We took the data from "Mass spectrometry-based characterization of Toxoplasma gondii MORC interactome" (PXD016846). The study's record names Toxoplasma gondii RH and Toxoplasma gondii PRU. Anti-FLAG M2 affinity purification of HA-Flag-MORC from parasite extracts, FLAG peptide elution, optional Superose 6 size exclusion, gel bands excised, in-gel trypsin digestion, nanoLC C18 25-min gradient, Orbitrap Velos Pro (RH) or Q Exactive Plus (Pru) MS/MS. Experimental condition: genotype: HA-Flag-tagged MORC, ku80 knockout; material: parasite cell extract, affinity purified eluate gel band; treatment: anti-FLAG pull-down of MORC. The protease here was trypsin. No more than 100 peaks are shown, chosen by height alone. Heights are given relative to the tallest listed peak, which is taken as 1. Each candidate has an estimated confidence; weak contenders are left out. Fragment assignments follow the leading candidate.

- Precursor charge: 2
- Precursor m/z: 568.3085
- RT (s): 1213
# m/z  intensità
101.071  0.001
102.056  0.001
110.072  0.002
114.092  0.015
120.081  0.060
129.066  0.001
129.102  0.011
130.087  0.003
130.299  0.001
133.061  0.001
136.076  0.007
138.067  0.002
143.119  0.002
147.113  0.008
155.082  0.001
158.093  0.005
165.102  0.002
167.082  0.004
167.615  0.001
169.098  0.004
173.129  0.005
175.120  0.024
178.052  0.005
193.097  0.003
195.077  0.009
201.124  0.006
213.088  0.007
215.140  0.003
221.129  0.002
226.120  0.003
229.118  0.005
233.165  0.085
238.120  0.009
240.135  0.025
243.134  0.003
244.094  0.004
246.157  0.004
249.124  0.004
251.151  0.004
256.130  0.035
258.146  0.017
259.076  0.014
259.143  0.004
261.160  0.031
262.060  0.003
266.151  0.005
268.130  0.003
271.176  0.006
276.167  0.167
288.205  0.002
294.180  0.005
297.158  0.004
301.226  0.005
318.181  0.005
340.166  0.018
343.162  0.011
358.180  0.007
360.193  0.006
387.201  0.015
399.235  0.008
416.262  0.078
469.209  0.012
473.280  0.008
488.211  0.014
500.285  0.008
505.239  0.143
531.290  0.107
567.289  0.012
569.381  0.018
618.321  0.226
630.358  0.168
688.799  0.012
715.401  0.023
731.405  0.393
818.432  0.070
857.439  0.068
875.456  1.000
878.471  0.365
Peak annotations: 175.120 = y1, 276.167 = y2, 505.239 = y5, 618.321 = y6, 731.405 = y7, 818.432 = y8, 875.456 = y9, 261.160 = b2, 318.181 = b3, 158.093 = y1-NH3, 259.143 = y2-NH3, 488.211 = y5-NH3, 857.439 = y9-H2O, 387.201 = b4-H2O, 500.285 = b5-H2O, 233.165 = a2, 173.129 = internal-SL-CO, 201.124 = internal-SL, 240.135 = internal-LGS-H2O, 258.146 = internal-LGS, 343.162 = internal-LGGD, 120.081 = immonium F
Plausible peptides: {"FLGSLLGGDTR": "99%"}
Mods: none | Elemental formula: C50H82N14O16 | Mass error: -0.8 ppm | Explained intensity: 69% | Bonds covered: 7 of 10 | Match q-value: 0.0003 | Source protein: Uncharacterized protein (BN1205_003070, B6KH95) | Protein's organism: Toxoplasma gondii | Order not fixed by the main ion series: F1-L2, G7-D9